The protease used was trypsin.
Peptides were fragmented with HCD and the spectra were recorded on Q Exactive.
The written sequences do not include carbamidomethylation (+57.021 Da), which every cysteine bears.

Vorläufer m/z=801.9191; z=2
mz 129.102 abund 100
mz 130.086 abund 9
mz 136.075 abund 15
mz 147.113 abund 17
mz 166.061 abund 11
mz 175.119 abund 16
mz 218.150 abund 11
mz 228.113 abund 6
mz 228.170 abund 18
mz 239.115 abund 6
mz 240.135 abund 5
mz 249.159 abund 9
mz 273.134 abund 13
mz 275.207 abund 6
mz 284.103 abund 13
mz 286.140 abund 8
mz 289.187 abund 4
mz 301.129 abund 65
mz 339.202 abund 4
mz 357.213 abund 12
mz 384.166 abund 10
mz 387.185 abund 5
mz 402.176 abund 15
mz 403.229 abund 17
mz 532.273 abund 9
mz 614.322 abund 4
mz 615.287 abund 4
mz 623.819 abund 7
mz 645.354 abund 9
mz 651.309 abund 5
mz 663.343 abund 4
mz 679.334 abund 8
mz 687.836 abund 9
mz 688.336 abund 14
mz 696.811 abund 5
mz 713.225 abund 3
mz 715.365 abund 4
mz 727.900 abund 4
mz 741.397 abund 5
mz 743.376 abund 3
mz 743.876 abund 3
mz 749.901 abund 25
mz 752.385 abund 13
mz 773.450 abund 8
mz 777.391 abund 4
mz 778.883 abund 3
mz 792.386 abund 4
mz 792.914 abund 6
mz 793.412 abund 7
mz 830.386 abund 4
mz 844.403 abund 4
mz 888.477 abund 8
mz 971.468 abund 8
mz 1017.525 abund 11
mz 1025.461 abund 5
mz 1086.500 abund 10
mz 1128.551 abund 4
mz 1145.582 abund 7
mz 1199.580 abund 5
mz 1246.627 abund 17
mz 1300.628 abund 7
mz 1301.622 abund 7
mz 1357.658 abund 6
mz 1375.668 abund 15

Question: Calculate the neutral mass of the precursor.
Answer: Mass (neutral) 1601.824 Da, computed as (m/z − 1.00728) × 2.

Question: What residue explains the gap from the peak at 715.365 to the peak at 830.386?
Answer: Observed difference: 115.021. Matching residue: aspartate (D). Residue mass: 115.027.

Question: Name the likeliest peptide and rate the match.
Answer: VKETQEDKLEGGAAK, probability 99%

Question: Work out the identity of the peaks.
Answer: 129.102 [y1-H2O+] | 130.086 [y1-NH3+] | 147.113 [y1+] | 218.150 [y2+] | 228.170 [b2+] | 289.187 [y3+] | 339.202 [b3-H2O+] | 357.213 [b3+] | 403.229 [y5+] | 532.273 [y6+] | 623.819 [y12++] | 645.354 [y7+] | 679.334 [y13-H2O++] | 688.336 [y13++] | 715.365 [b6+] | 743.376 [y14-H2O++] | 743.876 [y14-NH3++] | 752.385 [y14++] | 773.450 [y8+] | 792.914 [p-H2O++] | 793.412 [p-NH3++] | 830.386 [b7+] | 888.477 [y9+] | 1017.525 [y10+] | 1128.551 [y11-NH3+] | 1145.582 [y11+] | 1246.627 [y12+] | 1357.658 [y13-H2O+] | 1375.668 [y13+]

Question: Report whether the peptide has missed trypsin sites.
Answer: 2: after K2 and K8.

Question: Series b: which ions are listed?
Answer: b2, b3, b6 and b7.